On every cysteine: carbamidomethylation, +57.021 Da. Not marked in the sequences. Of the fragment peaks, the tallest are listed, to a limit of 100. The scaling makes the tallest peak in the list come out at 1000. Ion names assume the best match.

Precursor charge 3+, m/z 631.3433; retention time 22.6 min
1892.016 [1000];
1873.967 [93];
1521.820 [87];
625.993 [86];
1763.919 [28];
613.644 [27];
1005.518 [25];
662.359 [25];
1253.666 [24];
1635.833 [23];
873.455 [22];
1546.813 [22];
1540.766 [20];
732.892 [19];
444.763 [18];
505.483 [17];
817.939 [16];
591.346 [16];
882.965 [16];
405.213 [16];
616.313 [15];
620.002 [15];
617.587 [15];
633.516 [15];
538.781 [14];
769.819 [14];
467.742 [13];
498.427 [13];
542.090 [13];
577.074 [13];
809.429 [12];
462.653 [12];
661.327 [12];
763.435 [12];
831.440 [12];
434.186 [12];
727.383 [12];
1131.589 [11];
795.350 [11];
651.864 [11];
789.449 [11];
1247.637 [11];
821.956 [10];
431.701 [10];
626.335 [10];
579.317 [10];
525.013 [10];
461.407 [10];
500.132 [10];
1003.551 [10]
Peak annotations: 789.449 y(7) | 444.763 y(8)(2+) | 1003.551 y(9) | 1131.589 y(10) | 732.892 y(13)(2+) | 1521.820 y(14) | 817.939 y(15)(2+) | 1763.919 y(16) | 662.359 b(6) | 873.455 b(16)(2+) | 809.429 y(15)-NH3(2+) | 1892.016 precursor
Proposed peptide: KELGYAVQDVKGEQLSK
Conf.: fairly high, 90%
Modifications: none
Calculated mass: 1891.0051 Da
Precursor error: +1.6 ppm
Cleavages seen: 10 of 16
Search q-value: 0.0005
Taxon: Flavobacterium johnsoniae
Neutral mass: 1891.008 Da

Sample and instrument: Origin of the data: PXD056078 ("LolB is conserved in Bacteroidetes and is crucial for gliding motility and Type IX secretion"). Organism: Flavobacterium johnsoniae. The peptides result from digestion with trypsin. The instrument was timsTOF Pro.